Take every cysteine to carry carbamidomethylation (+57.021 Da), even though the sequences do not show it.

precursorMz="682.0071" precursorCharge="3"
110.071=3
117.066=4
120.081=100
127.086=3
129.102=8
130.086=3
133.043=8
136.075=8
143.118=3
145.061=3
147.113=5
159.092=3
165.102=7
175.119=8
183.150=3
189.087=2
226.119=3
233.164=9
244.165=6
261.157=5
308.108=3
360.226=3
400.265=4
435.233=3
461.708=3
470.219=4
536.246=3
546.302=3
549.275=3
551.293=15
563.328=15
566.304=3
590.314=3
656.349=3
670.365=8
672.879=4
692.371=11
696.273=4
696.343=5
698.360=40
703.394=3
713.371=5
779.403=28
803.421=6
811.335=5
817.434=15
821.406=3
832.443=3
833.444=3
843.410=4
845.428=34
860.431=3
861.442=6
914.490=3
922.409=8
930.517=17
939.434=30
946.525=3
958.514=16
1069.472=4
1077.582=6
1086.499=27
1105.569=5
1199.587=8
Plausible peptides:
1) (+42.01)-RPPSAFFLFCSEYRPK [near certain]
Modified residues: acetylation on the N-terminus; Calculated monoisotopic mass: 2043.0037 Da; Precursor error: -2.0 ppm; Share of listed intensity explained: 78%; Bond coverage: 11 of 15; Neutral mass: 2042.999 Da; Order taken from the database: R1-A5
Explained peaks:
110.071=3 = none
117.066=4 = none
120.081=100 = immonium F
127.086=3 = none
129.102=8 = y1-H2O
130.086=3 = y1-NH3
133.043=8 = immonium C(cam)
136.075=8 = immonium Y
143.118=3 = none
145.061=3 = none
147.113=5 = y1
159.092=3 = none
165.102=7 = none
175.119=8 = none
183.150=3 = none
189.087=2 = none
226.119=3 = none
233.164=9 = int(FL-CO)
244.165=6 = y2
261.157=5 = int(FL)
308.108=3 = int(FC)
360.226=3 = none
400.265=4 = y3
435.233=3 = none
461.708=3 = y7-NH3++
470.219=4 = y7++
536.246=3 = int(SEYR)
546.302=3 = y4-NH3
549.275=3 = none
551.293=15 = b5
563.328=15 = y4
566.304=3 = none
590.314=3 = none
656.349=3 = none
670.365=8 = a6
672.879=4 = none
692.371=11 = y5
696.273=4 = none
696.343=5 = none
698.360=40 = b6
703.394=3 = none
713.371=5 = none
779.403=28 = y6
803.421=6 = none
811.335=5 = none
817.434=15 = a7
821.406=3 = none
832.443=3 = none
833.444=3 = none
843.410=4 = none
845.428=34 = b7
860.431=3 = none
861.442=6 = none
914.490=3 = none
922.409=8 = y7-NH3
930.517=17 = a8
939.434=30 = y7
946.525=3 = none
958.514=16 = b8
1069.472=4 = y8-NH3
1077.582=6 = none
1086.499=27 = y8
1105.569=5 = none
1199.587=8 = y9

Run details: Derived from Homo sapiens. The sample: clinical group: histologically normal; time: adult; material: B cells; extract: SDS-PAGE gel protein fractionation; method: gel fractionation, LTQ Orbitrap Elite; fraction: 18. The peptides come from proteins digested with trypsin. Acquired with HCD fragmentation.